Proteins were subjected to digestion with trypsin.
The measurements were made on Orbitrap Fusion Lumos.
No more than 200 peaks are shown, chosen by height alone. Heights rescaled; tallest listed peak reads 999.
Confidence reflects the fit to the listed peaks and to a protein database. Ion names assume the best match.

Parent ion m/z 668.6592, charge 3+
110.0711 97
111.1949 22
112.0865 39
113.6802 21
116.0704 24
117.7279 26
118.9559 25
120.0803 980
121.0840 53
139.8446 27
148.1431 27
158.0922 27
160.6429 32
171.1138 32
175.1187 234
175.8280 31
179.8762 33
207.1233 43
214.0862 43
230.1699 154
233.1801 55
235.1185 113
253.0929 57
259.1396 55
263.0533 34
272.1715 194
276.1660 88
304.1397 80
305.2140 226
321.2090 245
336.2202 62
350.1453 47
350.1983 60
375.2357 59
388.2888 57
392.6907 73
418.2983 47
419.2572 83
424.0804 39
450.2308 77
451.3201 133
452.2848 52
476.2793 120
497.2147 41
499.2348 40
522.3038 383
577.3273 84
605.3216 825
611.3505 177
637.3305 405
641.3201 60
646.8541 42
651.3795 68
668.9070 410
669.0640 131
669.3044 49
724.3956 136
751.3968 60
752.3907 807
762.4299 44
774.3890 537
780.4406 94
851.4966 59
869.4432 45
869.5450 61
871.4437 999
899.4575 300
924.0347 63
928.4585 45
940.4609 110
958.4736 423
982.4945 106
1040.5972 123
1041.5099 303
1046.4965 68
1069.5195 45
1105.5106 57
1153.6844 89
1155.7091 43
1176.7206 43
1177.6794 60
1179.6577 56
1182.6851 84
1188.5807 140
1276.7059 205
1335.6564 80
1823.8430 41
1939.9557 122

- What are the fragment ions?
  H immonium 110.0711; R-NH3 immonium 112.0865; F immonium 120.0803; F immonium iso1 121.0840; y1-NH3 158.0922; y1 175.1187; internal PH-CO 207.1233; internal PH 235.1185; internal HD 253.0929; y2-NH3 259.1396; y2 276.1660; intact tag 305.2140; internal PHD 350.1453; y3 375.2357; b1 419.2572; b2 476.2793; internal PHDF 497.2147; y4 522.3038; a3 577.3273; b3 605.3216; y5 637.3305; a4 724.3956; b4 752.3907; y6 774.3890; y7 871.4437; b5 899.4575; y8-H2O 940.4609; y8 958.4736; b6-CH4SO 982.4945; y9-CH4SO 1041.5099; b6 1046.4965; y9 1105.5106; y10-CH4SO 1188.5807; y11-CH4SO 1335.6564

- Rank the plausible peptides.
  [+304.2071]-NGEFFM[+15.9949]SPHDFVTR [very high, 99%]

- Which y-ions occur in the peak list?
  y1, y2, y3, y4, y5, y6, y7, y8 and y9.

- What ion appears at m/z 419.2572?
  m/z: 419.2572 | Ion: b1 | Description: the first residue (N), charge 1+